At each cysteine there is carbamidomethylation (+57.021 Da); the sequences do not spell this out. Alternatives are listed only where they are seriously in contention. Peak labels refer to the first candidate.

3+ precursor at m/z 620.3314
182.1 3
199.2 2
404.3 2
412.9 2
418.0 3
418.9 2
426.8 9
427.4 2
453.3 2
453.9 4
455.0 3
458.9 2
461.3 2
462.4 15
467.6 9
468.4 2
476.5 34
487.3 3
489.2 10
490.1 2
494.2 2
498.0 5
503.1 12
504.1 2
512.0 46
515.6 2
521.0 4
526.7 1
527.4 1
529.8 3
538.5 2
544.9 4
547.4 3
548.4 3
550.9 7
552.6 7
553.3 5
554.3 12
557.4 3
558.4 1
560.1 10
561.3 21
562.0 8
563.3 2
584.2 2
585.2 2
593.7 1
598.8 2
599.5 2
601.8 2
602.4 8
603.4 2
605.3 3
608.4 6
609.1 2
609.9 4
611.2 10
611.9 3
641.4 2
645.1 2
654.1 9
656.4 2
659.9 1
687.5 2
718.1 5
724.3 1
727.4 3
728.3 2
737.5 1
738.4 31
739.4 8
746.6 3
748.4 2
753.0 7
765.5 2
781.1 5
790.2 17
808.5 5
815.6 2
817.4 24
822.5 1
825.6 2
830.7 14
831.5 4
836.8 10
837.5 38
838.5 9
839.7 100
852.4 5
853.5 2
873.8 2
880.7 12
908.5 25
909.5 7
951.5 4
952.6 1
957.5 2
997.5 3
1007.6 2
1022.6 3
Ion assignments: y1 (182.1) | b9(2+) (426.8) | b10(2+) (476.5) | b5 (487.3) | b11(2+) (512.0) | y5 (553.3) | b18(3+) (560.1) | y11(2+) or b12(2+) (561.3) | b14(2+) (654.1) | b15(2+) (718.1) | y7 or b8 (738.4) | b16(2+) (746.6) | b17(2+) (790.2) | y16(2+) (808.5) | b18-H2O(2+) (830.7) | y17(2+) (836.8) | y8 (837.5) | y8+i (838.5) | b18(2+) (839.7) | b9 (852.4) | b9+i (853.5) | y18(2+) (880.7) | y9 (908.5) | y9+i (909.5) | b10 (951.5) | b10+i (952.6) | y10 (1007.6) | b11 (1022.6)
Candidate: VSGRSPGPNVAVNAKGSVY
Chance of being right: 99%
Elemental formula: C80H131N25O26
Monoisotopic mass: 1857.9697 Da
Precursor error: +1.4 ppm
Intensity explained: 61%
Bond coverage: 12 of 18
Protein: Basement membrane-specific heparan sulfate proteoglycan core protein (HSPG2, P98160)
Location: 4315-4333
Measured neutral mass: 1857.972 Da
Stretches of unproven order: R4-S5, P6-N9, V12-A14

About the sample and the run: The sample originates from Homo sapiens. Recorded for this sample: method: Orbitrap Fusion Lumos, chymotrypsin digest, CID. Enzyme: chymotrypsin. Fragmentation technique: CID. Fragments were measured at unit resolution, so match them within 0.5 m/z.